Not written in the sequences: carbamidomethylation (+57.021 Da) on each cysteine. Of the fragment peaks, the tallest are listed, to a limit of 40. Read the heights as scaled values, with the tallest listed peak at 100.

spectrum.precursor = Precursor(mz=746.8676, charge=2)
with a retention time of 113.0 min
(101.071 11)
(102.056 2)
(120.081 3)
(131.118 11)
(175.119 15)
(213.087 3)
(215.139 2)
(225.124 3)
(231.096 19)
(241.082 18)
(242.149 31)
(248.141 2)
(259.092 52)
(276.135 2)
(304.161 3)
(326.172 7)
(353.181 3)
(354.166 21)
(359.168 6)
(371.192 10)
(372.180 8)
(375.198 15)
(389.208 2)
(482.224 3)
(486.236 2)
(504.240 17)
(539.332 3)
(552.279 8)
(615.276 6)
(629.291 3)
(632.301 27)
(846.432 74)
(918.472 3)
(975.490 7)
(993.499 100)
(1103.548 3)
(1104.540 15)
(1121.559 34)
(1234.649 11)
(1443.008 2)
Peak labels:
993.499 → y8
846.432 → y7
259.092 → b2
1121.559 → y9
242.149 → int LQ
632.301 → y5
354.166 → b3-H2O
231.096 → a2
241.082 → b2-H2O
504.240 → y4
1104.540 → y9-NH3
175.119 → y1
375.198 → y3
1234.649 → y10
101.071 → imm Q
371.192 → int ELQ
552.279 → y9-H2O++
372.180 → b3
975.490 → y8-H2O
615.276 → y5-NH3
353.181 → int ELQ-H2O
482.224 → b4-H2O
629.291 → b5-H2O
304.161 → y2
1103.548 → y9-H2O
120.081 → imm F
102.056 → a1
276.135 → int QF
248.141 → int QF-CO
215.139 → int TL
Candidate: EELQFTLQEAER (confidence 0.99)
Modified residues: none; Calculated mass: 1491.7205 Da; Error: +0.1 ppm; Cleavages seen: 9 of 11; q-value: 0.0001; Order not fixed by the main ion series: T6-L7

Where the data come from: Digest: trypsin. The instrument was Q Exactive.